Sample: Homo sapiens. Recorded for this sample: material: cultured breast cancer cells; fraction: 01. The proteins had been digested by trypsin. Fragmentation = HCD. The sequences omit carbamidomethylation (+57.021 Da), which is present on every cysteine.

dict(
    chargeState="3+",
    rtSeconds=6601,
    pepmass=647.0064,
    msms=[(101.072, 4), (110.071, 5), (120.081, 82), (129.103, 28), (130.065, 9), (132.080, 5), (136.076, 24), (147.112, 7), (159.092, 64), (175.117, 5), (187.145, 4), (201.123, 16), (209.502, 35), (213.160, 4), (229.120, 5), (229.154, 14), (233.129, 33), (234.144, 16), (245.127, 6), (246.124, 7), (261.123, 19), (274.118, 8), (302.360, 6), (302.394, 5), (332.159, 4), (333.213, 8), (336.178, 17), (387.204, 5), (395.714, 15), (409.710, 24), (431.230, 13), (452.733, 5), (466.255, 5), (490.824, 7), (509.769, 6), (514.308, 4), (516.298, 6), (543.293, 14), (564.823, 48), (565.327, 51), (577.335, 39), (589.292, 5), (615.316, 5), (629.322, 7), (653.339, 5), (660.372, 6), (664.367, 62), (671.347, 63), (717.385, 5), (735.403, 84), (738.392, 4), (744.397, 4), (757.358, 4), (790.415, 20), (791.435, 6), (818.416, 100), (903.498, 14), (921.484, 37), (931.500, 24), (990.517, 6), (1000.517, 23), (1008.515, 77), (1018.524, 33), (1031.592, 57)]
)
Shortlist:
1) ERSVAQFLSWASPFVSK | 0.99
Mods: none
Calculated mass: 1937.9999 Da
Precursor error: -1.3 ppm
Matched intensity: 69%
Protein's organism: Homo sapiens
Measured neutral mass: 1937.997 Da
Labelled peaks:
- imm(Q), 101.072
- imm(F), 120.081
- y1-H2O, 129.103
- y1, 147.112
- imm(W), 159.092
- int(LS), 201.123
- y2, 234.144
- int(PF), 245.127
- int(SW-CO), 246.124
- int(SW), 274.118
- int(SPF), 332.159
- y3, 333.213
- b6^2, 336.178
- int(LSW), 387.204
- b7^2, 409.710
- int(SPFV), 431.230
- y8-NH3^2, 452.733
- b8^2, 466.255
- b9^2, 509.769
- b5, 543.293
- y5, 577.335
- b11-H2O^2, 629.322
- b6-H2O, 653.339
- y6, 664.367
- b6, 671.347
- y7-H2O, 717.385
- y7, 735.403
- a7, 790.415
- b7, 818.416
- y8, 921.484
- b8, 931.500
- y9-H2O, 990.517
- b9-H2O, 1000.517
- y9, 1008.515
- b9, 1018.524